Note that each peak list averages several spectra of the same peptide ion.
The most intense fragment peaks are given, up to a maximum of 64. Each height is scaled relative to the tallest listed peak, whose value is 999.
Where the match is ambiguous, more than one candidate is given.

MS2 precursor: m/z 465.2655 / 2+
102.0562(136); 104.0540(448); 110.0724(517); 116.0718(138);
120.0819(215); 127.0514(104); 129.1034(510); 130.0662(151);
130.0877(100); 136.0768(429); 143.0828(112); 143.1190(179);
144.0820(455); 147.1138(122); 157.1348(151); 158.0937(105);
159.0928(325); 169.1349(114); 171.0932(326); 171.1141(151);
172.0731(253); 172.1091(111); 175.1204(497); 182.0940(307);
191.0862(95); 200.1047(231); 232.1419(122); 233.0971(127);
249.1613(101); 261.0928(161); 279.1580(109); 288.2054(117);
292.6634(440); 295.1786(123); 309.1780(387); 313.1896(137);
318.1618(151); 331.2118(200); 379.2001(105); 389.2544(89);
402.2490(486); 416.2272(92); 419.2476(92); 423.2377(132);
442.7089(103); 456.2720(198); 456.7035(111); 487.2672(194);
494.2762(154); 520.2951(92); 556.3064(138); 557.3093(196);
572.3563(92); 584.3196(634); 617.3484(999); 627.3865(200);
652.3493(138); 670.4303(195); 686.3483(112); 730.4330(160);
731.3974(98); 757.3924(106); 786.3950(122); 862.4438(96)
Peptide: QAIPMTLR (99%)
Modifications: none | Calculated mass: 928.5164 Da | Backbone bonds with an ion: 6 of 7 | Species: Escherichia coli
Assignments:
617.3484: y5
175.1204: y1
104.0540: immonium M
309.1780: y5++
182.0940: b2-H2O
200.1047: b2
730.4330: y6
313.1896: b3
295.1786: b3-H2O
288.2054: y2
172.1091: a2
158.0937: y1-NH3
520.2951: y4
389.2544: y3

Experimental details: Sample source (organism): Escherichia coli. Fragmented using HCD.